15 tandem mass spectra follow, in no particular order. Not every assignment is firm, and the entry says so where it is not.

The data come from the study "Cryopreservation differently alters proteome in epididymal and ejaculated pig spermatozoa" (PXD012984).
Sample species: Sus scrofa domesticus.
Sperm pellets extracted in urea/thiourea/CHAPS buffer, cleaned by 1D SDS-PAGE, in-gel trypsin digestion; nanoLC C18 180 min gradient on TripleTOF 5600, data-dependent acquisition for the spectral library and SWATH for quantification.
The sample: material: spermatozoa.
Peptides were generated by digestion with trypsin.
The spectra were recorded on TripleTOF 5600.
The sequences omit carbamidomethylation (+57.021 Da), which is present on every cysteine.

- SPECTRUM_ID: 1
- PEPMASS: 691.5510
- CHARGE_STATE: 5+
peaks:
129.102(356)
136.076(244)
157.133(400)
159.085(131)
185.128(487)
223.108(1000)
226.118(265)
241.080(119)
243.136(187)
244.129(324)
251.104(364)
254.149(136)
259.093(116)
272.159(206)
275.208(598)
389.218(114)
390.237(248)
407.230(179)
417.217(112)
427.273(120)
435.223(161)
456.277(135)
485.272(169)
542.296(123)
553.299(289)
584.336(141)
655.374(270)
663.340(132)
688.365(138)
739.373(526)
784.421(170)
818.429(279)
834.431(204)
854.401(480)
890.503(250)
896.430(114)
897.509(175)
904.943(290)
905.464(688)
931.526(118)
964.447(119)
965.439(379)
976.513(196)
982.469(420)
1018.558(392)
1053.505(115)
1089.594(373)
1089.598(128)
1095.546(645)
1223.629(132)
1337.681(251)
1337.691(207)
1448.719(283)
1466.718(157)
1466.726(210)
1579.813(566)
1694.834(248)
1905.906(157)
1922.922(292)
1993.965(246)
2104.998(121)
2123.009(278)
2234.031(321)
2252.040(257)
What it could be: no peptide assigned

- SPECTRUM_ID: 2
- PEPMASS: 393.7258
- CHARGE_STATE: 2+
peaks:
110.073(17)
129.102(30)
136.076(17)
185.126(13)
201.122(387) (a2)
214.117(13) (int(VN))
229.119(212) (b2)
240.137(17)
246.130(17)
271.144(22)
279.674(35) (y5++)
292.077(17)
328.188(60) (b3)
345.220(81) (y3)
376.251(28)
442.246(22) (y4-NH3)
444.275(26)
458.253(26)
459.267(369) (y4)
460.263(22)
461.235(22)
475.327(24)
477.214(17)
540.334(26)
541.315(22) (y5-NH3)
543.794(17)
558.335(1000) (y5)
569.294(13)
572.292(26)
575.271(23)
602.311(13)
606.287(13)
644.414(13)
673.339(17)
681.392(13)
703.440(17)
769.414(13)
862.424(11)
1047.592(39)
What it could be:
1) DIVNGLR, probability 0.60

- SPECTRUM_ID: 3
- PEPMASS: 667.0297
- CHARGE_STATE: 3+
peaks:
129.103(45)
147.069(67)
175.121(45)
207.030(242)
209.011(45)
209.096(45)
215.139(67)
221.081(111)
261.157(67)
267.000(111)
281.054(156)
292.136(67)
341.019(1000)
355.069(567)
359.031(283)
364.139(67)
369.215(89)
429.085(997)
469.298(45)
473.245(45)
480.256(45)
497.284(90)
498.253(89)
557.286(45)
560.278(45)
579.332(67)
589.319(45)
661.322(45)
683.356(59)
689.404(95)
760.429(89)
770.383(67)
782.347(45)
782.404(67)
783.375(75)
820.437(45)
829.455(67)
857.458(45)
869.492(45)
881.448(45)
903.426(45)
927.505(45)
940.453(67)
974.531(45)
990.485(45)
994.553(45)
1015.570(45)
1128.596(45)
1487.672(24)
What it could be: unidentified

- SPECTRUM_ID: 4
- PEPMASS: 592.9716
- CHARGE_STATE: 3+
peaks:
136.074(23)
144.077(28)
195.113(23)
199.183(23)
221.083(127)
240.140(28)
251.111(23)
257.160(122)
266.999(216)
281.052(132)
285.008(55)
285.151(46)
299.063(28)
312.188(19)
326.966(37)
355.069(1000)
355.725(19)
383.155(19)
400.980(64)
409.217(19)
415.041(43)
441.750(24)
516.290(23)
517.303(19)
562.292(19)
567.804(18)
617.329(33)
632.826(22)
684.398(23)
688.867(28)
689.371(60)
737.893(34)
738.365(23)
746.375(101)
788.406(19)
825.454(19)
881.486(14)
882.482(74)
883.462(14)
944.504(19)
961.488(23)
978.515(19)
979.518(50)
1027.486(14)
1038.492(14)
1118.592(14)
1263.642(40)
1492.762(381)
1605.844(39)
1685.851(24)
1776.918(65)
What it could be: unknown

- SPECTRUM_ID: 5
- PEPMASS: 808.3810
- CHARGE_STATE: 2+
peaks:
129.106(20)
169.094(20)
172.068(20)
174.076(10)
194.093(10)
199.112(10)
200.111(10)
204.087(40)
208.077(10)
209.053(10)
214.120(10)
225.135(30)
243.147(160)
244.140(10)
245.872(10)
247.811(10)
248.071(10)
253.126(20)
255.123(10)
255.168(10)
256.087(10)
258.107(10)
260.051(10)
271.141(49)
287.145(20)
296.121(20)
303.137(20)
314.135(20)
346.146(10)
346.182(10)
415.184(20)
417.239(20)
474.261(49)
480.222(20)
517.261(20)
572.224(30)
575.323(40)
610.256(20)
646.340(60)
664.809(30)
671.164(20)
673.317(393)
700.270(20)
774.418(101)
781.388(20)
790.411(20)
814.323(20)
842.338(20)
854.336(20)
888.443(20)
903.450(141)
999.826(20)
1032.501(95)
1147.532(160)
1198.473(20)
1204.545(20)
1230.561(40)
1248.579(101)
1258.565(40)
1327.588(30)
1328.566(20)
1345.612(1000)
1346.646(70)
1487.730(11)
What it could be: unidentified

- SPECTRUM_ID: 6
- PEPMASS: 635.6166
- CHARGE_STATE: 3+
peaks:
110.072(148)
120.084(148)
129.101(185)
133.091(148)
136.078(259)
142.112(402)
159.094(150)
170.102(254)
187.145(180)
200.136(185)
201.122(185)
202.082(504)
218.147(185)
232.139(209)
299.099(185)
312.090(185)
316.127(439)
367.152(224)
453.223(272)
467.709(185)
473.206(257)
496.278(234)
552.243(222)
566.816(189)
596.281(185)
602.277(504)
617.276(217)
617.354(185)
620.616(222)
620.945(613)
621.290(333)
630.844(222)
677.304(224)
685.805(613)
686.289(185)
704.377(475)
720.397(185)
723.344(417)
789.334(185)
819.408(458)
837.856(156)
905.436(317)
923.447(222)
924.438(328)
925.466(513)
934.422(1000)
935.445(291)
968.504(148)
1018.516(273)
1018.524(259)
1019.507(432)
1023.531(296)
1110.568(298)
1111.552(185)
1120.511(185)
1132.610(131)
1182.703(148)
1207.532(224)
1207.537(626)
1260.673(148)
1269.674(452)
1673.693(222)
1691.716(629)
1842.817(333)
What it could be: no peptide assigned

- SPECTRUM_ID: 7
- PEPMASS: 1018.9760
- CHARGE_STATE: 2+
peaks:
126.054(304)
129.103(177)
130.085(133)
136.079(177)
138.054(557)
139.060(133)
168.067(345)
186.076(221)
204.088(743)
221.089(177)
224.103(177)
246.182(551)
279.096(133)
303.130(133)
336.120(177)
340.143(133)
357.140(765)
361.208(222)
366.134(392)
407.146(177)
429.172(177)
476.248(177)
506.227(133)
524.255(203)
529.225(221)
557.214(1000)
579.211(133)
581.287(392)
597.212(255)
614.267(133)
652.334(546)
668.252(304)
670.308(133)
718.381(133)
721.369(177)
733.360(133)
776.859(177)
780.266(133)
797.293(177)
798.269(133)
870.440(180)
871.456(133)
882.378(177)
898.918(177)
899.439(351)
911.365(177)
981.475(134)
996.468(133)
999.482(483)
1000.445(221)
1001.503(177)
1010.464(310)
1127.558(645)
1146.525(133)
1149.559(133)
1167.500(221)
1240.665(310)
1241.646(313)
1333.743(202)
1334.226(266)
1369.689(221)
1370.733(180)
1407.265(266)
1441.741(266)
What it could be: unidentified

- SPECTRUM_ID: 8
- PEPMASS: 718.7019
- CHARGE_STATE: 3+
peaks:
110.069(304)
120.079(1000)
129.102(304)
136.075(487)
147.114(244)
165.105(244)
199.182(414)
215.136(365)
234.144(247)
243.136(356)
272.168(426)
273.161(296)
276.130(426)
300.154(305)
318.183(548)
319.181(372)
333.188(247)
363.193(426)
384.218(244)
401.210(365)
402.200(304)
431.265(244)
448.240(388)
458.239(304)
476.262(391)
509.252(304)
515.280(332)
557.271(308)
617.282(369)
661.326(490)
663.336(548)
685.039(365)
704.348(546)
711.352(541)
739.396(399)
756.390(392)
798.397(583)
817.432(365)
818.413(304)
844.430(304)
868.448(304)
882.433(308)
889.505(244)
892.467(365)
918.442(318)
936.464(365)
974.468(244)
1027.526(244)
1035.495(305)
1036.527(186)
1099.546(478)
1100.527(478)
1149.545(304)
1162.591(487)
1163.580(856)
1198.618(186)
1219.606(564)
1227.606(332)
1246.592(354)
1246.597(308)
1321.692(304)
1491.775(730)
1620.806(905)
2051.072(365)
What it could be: unassigned

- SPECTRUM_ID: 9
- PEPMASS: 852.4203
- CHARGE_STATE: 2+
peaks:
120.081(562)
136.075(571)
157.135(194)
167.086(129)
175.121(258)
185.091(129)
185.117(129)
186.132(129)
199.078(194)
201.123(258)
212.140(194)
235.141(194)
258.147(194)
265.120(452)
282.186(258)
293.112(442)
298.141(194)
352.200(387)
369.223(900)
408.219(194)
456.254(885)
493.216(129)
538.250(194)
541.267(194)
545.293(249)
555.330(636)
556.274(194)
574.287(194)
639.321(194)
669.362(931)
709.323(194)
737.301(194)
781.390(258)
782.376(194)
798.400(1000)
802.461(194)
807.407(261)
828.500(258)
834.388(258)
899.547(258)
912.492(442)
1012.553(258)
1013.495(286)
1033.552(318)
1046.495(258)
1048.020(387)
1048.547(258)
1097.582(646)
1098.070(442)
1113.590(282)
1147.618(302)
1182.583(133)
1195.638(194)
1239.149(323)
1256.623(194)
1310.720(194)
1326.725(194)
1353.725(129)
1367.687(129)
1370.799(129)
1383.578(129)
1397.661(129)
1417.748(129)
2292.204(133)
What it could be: no peptide assigned

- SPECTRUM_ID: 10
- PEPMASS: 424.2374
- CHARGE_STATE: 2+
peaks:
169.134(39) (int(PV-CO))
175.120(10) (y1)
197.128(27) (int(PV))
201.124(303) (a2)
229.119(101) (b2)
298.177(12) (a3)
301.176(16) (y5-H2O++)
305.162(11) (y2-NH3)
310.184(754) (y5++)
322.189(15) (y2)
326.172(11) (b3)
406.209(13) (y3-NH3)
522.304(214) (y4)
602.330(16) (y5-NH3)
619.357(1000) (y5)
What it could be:
1) DLPVTFR, probability 0.65

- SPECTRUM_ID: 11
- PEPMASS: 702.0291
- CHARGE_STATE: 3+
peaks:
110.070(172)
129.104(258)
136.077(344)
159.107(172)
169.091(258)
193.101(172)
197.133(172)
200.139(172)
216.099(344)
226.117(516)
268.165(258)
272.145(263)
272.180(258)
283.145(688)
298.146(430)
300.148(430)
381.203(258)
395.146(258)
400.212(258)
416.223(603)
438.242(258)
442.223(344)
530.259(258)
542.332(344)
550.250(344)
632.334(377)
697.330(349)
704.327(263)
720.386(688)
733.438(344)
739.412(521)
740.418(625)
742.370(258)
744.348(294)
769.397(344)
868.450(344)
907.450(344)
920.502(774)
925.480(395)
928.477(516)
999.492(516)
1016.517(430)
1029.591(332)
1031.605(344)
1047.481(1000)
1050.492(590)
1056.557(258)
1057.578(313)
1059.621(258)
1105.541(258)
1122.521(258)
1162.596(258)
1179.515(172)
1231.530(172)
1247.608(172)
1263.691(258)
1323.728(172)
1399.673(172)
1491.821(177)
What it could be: no confident match

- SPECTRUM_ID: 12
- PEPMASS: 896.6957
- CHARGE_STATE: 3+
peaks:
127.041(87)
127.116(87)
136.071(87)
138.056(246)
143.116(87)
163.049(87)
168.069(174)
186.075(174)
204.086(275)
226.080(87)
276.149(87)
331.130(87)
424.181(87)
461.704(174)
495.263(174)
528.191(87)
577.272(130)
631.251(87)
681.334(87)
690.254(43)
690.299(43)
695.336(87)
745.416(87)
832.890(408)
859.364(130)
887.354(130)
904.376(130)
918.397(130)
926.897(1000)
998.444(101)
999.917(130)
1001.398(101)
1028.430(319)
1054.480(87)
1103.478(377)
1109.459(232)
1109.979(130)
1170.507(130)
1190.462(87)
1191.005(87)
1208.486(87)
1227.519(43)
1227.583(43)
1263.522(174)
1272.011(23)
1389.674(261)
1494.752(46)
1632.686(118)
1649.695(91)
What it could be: none found

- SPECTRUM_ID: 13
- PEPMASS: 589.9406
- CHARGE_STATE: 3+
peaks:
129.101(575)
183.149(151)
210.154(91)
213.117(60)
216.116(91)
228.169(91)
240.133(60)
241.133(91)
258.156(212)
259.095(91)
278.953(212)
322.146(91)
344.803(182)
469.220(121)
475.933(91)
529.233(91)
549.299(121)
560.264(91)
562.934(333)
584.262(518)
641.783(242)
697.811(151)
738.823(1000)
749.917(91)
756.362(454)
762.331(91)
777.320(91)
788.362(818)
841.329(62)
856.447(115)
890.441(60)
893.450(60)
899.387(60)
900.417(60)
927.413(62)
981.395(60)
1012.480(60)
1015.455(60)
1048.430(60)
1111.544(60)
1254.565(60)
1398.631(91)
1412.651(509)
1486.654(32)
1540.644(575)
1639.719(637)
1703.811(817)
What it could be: unknown

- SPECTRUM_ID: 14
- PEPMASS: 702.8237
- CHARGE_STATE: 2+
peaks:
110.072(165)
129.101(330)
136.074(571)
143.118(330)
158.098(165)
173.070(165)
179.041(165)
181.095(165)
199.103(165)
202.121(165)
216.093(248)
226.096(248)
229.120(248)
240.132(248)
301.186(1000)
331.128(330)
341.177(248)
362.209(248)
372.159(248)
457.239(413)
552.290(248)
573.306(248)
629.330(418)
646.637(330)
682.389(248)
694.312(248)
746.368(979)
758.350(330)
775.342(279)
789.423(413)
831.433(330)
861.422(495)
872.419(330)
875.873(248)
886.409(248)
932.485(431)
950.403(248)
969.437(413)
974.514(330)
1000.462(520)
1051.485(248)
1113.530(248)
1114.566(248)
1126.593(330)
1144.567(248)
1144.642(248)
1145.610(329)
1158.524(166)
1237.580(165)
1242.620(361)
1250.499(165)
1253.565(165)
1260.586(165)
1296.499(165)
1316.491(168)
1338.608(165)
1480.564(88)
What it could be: no peptide assigned

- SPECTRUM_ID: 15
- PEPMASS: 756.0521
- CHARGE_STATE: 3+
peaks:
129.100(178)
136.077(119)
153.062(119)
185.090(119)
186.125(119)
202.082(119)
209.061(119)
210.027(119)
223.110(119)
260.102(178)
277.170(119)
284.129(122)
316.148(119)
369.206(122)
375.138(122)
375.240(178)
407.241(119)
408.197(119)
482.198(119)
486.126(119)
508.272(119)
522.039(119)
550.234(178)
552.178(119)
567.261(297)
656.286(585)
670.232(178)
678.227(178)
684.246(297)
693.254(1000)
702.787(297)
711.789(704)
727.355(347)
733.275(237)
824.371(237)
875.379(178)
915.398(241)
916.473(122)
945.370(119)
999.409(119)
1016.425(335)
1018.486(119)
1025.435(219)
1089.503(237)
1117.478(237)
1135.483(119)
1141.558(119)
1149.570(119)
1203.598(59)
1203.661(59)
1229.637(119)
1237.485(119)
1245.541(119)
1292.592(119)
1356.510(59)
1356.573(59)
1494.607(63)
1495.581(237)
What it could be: unidentified